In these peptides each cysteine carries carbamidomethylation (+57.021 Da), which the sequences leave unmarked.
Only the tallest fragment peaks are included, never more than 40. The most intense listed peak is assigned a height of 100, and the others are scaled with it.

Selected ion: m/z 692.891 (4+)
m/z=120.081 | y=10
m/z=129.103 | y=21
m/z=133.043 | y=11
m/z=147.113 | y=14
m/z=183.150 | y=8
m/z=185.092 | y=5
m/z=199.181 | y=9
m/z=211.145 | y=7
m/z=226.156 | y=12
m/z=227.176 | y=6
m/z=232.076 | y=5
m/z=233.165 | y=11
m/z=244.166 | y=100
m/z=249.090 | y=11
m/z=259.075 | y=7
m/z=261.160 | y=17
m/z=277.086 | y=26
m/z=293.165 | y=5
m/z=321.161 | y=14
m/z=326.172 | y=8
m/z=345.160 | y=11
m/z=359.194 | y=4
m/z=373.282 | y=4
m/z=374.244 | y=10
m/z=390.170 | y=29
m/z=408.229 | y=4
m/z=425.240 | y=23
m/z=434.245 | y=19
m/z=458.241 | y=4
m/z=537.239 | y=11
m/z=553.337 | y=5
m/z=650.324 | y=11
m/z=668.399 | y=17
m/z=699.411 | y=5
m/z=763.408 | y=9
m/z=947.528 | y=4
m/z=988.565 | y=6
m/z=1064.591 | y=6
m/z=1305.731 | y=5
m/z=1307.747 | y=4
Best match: M(ox)ELFLLLCAILQHFNLKPLVDPK
How sure: 90%
Not ruled out: none close
Elemental formula: C130H210N30O32S2
Theoretical neutral mass: 2767.5169 Da
Intensity explained: 85%
Species: Homo sapiens
Matched peaks: 147.11 (y1), 244.17 (y2), 359.19 (y3), 668.40 (y6), 1307.75 (y11), 277.09 (b2), 390.17 (b3), 537.24 (b4), 650.32 (b5), 763.41 (b6), 129.10 (y1-H2O), 226.16 (y2-H2O), 553.34 (y5-H2O), 259.08 (b2-H2O), 326.17 (b3-CH4SO), 699.41 (b6-CH4SO), 249.09 (a2), 183.15 (internal-PL-CO), 199.18 (internal-LL-CO), 211.15 (internal-PL), 227.18 (internal-LL), 232.08 (internal-CA), 233.17 (internal-LF-CO), 261.16 (internal-LF), 345.16 (internal-LCA), 374.24 (internal-LFL), 425.24 (internal-PLVD), 120.08 (F immonium), 133.04 (C(cam) immonium)

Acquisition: The origin of the sample is Homo sapiens. Proteins were digested with trypsin. Fragmentation by HCD.